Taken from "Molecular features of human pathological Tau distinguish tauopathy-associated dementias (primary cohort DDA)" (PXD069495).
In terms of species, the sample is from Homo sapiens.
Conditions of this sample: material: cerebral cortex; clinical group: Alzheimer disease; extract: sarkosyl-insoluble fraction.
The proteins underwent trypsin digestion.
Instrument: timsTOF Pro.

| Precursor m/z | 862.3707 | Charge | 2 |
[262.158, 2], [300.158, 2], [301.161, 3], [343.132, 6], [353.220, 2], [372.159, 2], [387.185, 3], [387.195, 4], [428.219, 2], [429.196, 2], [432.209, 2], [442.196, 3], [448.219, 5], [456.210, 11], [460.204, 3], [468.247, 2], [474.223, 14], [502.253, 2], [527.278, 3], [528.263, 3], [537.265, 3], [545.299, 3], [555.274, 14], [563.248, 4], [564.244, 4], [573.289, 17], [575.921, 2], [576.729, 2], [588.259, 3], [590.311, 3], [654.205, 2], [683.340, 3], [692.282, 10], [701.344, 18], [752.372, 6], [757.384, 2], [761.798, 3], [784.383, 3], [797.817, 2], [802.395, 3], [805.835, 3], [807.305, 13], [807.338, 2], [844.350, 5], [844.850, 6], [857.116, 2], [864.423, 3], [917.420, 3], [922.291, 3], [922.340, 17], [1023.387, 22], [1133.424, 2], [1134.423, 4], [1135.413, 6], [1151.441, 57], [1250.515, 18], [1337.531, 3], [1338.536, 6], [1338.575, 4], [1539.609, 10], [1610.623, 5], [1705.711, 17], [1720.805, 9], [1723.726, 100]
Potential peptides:
1. IADSSVQTDDEDGESR (99%)
Theoretical neutral mass: 1722.7180 Da | Mass error: +5.1 ppm | Share of listed intensity explained: 73% | Backbone bonds with an ion: 12 of 15 | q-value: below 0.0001
Peak assignments:
[262.158, 2] (unknown), [300.158, 2] (b3), [301.161, 3] (unknown), [343.132, 6] (unknown), [353.220, 2] (unknown), [372.159, 2] (unknown), [387.185, 3] (b4), [387.195, 4] (unknown), [428.219, 2] (unknown), [429.196, 2] (unknown), [432.209, 2] (unknown), [442.196, 3] (unknown), [448.219, 5] (y4), [456.210, 11] (b5-H2O), [460.204, 3] (unknown), [468.247, 2] (unknown), [474.223, 14] (b5), [502.253, 2] (unknown), [527.278, 3] (unknown), [528.263, 3] (unknown), [537.265, 3] (unknown), [545.299, 3] (unknown), [555.274, 14] (b6-H2O), [563.248, 4] (y5), [564.244, 4] (unknown), [573.289, 17] (b6), [575.921, 2] (unknown), [576.729, 2] (unknown), [588.259, 3] (unknown), [590.311, 3] (unknown), [654.205, 2] (unknown), [683.340, 3] (b7-H2O), [692.282, 10] (y6), [701.344, 18] (b7), [752.372, 6] (unknown), [757.384, 2] (unknown), [761.798, 3] (y14-NH3^2), [784.383, 3] (b8-H2O), [797.817, 2] (unknown), [802.395, 3] (b8), [805.835, 3] (y15^2), [807.305, 13] (y7), [807.338, 2] (unknown), [844.350, 5] (unknown), [844.850, 6] (unknown), [857.116, 2] (unknown), [864.423, 3] (unknown), [917.420, 3] (b9), [922.291, 3] (unknown), [922.340, 17] (y8), [1023.387, 22] (y9), [1133.424, 2] (y10-H2O), [1134.423, 4] (y10-NH3), [1135.413, 6] (unknown), [1151.441, 57] (y10), [1250.515, 18] (y11), [1337.531, 3] (y12), [1338.536, 6] (unknown), [1338.575, 4] (unknown), [1539.609, 10] (y14), [1610.623, 5] (y15), [1705.711, 17] (unknown), [1720.805, 9] (unknown), [1723.726, 100] (p)